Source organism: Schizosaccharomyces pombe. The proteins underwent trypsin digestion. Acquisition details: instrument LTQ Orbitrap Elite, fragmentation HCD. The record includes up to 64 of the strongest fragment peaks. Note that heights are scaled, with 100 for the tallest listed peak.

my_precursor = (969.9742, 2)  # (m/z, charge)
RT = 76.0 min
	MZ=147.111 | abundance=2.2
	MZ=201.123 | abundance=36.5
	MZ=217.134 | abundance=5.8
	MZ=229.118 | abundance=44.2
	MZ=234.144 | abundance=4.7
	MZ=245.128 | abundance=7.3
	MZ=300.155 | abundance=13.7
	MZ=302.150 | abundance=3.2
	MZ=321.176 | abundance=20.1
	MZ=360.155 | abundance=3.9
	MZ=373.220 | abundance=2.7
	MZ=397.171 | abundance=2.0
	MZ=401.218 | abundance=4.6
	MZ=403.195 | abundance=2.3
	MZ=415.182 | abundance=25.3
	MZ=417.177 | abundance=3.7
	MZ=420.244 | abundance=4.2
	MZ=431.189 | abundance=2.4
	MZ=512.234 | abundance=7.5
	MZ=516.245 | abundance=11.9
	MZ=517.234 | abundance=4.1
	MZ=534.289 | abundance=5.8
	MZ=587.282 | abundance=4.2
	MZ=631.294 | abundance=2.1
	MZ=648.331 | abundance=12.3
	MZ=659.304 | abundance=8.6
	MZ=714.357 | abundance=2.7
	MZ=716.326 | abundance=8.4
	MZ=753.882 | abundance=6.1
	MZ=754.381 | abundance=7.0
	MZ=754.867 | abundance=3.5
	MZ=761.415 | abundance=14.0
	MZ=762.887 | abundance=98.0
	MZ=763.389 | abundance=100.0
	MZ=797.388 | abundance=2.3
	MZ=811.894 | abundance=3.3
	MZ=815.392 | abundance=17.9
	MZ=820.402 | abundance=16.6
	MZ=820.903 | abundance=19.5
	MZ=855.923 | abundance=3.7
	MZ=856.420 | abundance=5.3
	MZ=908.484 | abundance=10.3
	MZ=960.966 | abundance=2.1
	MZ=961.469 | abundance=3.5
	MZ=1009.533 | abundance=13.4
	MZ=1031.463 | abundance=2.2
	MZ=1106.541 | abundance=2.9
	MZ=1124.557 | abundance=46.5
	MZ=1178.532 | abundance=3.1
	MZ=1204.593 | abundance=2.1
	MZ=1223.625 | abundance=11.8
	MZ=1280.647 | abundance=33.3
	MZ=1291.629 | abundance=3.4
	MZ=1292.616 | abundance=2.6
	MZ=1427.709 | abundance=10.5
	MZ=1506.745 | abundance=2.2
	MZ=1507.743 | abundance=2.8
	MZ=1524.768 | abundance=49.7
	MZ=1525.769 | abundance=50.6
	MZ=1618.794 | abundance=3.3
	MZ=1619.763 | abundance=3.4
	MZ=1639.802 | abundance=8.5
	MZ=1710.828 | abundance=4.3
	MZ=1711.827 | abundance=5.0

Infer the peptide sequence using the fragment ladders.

From precursor m/z 969.9742 and charge 2+, the neutral mass comes to 1937.934 Da.

Reading from the C-terminal end, the y series starts at water plus a proton (19.018):
y1 147.111: +128.093 = K
y2 234.144: +87.033 = S
y3 321.176: +87.032 = S
y4 420.244: +99.068 = V
y5 534.289: +114.045 = N
y6 648.331: +114.042 = N
y7 761.415: +113.084 = L/I
y8 908.484: +147.069 = F
y9 1009.533: +101.049 = T
y10 1124.557: +115.024 = D
y11 1223.625: +99.068 = V
y12 1280.647: +57.022 = G
y13 1427.709: +147.062 = F
y14 1524.768: +97.059 = P
y15 1639.802: +115.034 = D
y16 1710.828: +71.026 = A
From the final y ion to the whole peptide (MH+): 228.11 = maybe D + L/I, or E + V, or M + P; order not shown

Stepping through the b ions from the N-terminus, beginning from a proton (1.007):
b2 229.118: +228.111 = maybe D + L/I, or E + V, or M + P; order not shown
b3 300.155: +71.037 = A
b4 415.182: +115.027 = D
b5 512.234: +97.052 = P
b6 659.304: +147.070 = F
b7 716.326: +57.022 = G
b8 815.392: +99.066 = V
b10 1031.463: +216.071 = maybe D + T, or E + S; order not shown
b11 1178.532: +147.069 = F
b12 1291.629: +113.097 = L/I

Result: [228.111]ADPFGVDTFLNNVSSK, incomplete where a mass is shown. Any L could be I.

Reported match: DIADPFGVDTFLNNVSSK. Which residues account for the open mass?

DI accounts for the 228.111 gap (calc. 228.111).
Calculated mass 1937.937 Da; observed 1937.934 Da.

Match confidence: almost certain
Peak annotations: 763.389 (y14(2+) iso1), 762.887 (y14(2+)), 1525.769 (y14 iso1), 1524.768 (y14), 1124.557 (y10), 229.118 (b2), 201.123 (a2), 1280.647 (y12), 415.182 (b4), 321.176 (y3), 820.903 (y15(2+) iso1), 815.392 (b8), 820.402 (y15(2+)), 761.415 (y7), 300.155 (b3), 1009.533 (y9), 648.331 (y6), 516.245 (internal PFGVD), 1223.625 (y11), 1427.709 (y13), 908.484 (y8), 659.304 (b6), 1639.802 (y15), 716.326 (b7), 512.234 (b5), 245.128 (internal PF), 754.381 (y14-NH3(2+)), 753.882 (y14-H2O(2+)), 534.289 (y5), 217.134 (internal PF-CO), 856.420 (y16(2+) iso1), 1711.827 (y16 iso1), 234.144 (y2), 401.218 (internal PFGV), 1710.828 (y16), 420.244 (y4), 360.155 (internal DPF), 855.923 (y16(2+)), 417.177 (internal DPFG), 961.469 (precursor-NH3(2+)), 1291.629 (b12), 811.894 (y15-NH3(2+)), 302.150 (internal PFG), 1178.532 (b11), 1106.541 (y10-H2O), 1507.743 (y14-NH3), 714.357 (y13(2+)), 431.189 (internal ADPF), 797.388 (b8-H2O), 1506.745 (y14-H2O), 147.111 (y1), 1031.463 (b10), 960.966 (precursor-H2O(2+)), 397.171 (b4-H2O)